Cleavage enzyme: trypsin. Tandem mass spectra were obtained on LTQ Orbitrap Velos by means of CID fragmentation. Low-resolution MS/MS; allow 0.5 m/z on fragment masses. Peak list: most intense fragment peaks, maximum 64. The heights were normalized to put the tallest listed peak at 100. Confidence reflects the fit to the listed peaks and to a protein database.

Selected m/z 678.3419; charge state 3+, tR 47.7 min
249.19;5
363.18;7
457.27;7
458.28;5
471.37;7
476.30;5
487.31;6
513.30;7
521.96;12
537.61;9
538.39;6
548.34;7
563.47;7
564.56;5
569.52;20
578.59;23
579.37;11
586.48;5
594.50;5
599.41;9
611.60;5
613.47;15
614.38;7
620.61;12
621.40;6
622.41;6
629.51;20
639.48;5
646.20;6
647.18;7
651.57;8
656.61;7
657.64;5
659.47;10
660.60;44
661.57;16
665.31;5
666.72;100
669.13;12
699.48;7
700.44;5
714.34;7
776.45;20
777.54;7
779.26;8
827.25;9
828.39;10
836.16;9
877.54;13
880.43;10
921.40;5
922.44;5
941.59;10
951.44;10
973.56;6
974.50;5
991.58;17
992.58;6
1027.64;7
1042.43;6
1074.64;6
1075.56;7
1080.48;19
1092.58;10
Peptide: NKENIDNLTNTVNSLSEK, 0.99
Chemical formula: C83H141N25O34
Error: -1.7 ppm
Explained intensity: 39%
Cleavages seen: 10 of 17
Neutral mass: 2032.004 Da
Matched peaks:
  660.60 y12 2+
  776.45 y7
  629.51 b11 2+
  991.58 y9
  877.54 y8
  620.61 b11-H2O 2+
  521.96 b9 2+
  659.47 y6-H2O
  941.59 b8
  1092.58 y10
  828.39 b7
  836.16 b15 2+
  599.41 b5
  651.57 y12-H2O 2+
  714.34 b6
  1075.56 y10-NH3
  563.47 y5
  363.18 y3
  471.37 b8 2+
  777.54 y7 13C
  973.56 y9-H2O
  1074.64 y10-H2O
  992.58 y9 13C
  476.30 y4